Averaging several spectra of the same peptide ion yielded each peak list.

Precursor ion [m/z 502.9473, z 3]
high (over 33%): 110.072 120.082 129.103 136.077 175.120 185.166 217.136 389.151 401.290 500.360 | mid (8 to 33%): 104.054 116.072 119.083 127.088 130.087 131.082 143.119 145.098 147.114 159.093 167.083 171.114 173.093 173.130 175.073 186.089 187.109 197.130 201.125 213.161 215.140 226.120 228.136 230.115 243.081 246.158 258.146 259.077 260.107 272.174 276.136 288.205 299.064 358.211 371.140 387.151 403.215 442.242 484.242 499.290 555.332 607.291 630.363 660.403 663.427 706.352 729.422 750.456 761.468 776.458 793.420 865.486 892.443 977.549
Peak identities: 175.120 (y1 +R), 288.205 (y2 +L), 401.290 (y3 +L), 500.360 (y4 +V), 663.427 (y5 +Y), 750.456 (y6 +S), 865.486 (y7 +D), 442.242 (b5), 555.332 (b6 +I), 120.082 (b3-18^2), 136.077 (imm. Y)
Likeliest peptide: AGKANISDSYVLLR
Assignment confidence: confident, 99%
Modifications: none
Calculated mass: 1505.8202 Da
Source protein: SsrA-binding protein (smpB, P0A832)

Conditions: Source organism: Escherichia coli. Peptides were fragmented with HCD.